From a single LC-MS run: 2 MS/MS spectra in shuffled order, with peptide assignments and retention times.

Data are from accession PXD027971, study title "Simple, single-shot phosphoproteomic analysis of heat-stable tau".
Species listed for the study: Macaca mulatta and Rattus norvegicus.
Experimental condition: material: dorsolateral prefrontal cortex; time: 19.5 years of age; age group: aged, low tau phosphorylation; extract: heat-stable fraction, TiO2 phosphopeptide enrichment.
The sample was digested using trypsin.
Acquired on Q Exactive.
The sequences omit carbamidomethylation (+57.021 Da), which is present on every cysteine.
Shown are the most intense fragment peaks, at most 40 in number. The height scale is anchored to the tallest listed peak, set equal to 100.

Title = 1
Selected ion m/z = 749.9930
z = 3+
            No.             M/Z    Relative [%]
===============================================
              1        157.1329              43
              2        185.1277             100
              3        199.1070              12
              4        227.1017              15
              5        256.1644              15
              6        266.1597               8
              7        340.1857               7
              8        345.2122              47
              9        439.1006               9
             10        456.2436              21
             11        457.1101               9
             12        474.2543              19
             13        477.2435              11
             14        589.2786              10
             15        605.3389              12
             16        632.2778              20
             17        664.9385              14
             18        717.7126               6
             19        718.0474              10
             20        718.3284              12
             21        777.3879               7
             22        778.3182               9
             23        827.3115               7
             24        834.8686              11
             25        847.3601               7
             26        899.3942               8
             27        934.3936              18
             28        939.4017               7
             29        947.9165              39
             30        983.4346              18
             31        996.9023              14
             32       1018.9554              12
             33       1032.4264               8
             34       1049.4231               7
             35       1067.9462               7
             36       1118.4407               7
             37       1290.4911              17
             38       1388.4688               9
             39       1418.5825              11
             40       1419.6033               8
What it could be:
#1 IAAPELHKGDS[Phospho]DSEEDEPTK	secure, 99%
What each peak is: 345.2122: y3, 474.2543: y4, 589.2786: y5, 718.3284: y6, 847.3601: y7, 934.3936: y8, 1049.4231: y9, 1388.4688: y12, 827.3115: y14^2+, 996.9023: y17^2+, 664.9385: y17^3+, 1032.4264: y18^2+, 1067.9462: y19^2+, 185.1277: b2, 256.1644: b3, 456.2436: y4-H2O, 1118.4407: y10-H3PO4, 1290.4911: y12-H3PO4, 1418.5825: y13-H3PO4, 778.3182: y14-H3PO4^2+, 834.8686: y15-H3PO4^2+, 899.3942: y16-H3PO4^2+, 947.9165: y17-H3PO4^2+, 983.4346: y18-H3PO4^2+, 1018.9554: y19-H3PO4^2+, 157.1329: a2, 199.1070: int(PT), 227.1017: int(PE), 266.1597: int(HK), 340.1857: int(PEL), 477.2435: int(PELH), 605.3389: int(PELHK)
Elution time: 62.5 minutes

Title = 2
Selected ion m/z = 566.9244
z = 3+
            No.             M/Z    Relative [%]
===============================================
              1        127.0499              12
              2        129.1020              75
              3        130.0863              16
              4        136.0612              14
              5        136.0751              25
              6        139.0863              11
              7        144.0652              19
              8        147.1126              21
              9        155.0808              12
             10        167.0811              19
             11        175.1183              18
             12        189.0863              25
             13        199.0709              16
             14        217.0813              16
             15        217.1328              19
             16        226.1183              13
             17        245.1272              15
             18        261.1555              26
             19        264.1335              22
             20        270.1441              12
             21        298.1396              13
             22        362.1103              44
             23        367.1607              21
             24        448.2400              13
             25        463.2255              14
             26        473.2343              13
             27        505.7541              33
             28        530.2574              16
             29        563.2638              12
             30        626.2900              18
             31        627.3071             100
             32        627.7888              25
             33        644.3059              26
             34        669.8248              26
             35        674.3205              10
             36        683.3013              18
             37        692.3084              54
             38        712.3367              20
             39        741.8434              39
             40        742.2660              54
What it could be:
#1 DTVEEDDRIYGGSSR	secure, 99%
What each peak is: 175.1183: y1, 463.2255: y5, 626.2900: y6, 448.2400: y8^2+, 505.7541: y9^2+, 563.2638: y10^2+, 627.7888: y11^2+, 692.3084: y12^2+, 741.8434: y13^2+, 217.0813: b2, 245.1272: y2-NH3, 683.3013: y12-H2O^2+, 199.0709: b2-H2O, 298.1396: b3-H2O, 189.0863: a2, 136.0751: Imm-Y
Elution time: 68.4 minutes